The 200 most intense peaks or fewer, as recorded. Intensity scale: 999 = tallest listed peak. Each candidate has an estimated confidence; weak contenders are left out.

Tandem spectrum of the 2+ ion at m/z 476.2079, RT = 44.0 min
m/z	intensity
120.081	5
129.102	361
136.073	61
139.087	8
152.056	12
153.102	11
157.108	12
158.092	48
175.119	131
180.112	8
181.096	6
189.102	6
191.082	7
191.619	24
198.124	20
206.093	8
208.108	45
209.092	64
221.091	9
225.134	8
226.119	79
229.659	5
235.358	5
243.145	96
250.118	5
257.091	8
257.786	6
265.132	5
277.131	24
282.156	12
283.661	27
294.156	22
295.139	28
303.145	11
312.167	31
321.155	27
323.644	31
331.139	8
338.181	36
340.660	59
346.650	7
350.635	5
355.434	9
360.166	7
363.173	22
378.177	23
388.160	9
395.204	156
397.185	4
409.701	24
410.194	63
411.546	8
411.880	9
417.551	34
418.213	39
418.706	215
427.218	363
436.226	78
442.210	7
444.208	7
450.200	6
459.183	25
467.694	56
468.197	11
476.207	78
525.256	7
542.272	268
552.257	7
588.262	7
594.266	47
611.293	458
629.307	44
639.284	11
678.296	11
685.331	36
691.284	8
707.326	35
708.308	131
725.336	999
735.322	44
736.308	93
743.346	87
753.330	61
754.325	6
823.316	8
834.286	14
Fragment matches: y1 = 175.119, y2 = 338.181, y3 = 395.204, y4 = 542.272, y6 = 823.316, b2 = 243.145, y1-H2O = 157.108, y1-NH3 = 158.092, y2-NH3 = 321.155, y3-NH3 = 378.177, y5-H3PO4 = 611.293, y6-H3PO4 = 725.336, y6-H3PO4^2+ = 363.173, b2-H2O = 225.134, b2-NH3 = 226.119, b3-H3PO4 = 312.167, parent-H3PO4^2+ = 427.218, parent-NH3^2+ = 467.694, parent^2+ = 476.207, int. GY = 221.091, imm(F) = 120.081, imm(Y) = 136.073, parent-NH3^2+ M+1 = 468.197
Top hit: KNS(+79.97)FGYR
ID confidence: 0.99
Modified residues: phosphorylation on S3 | Chemical formula: C39H59N12O14P | Calculated monoisotopic mass: 950.4011 Da | Matched intensity: 59% | Bond coverage: 6 of 6 | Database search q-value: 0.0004

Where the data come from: Source species: Homo sapiens. Enzyme: trypsin. Spectra were acquired on Q Exactive.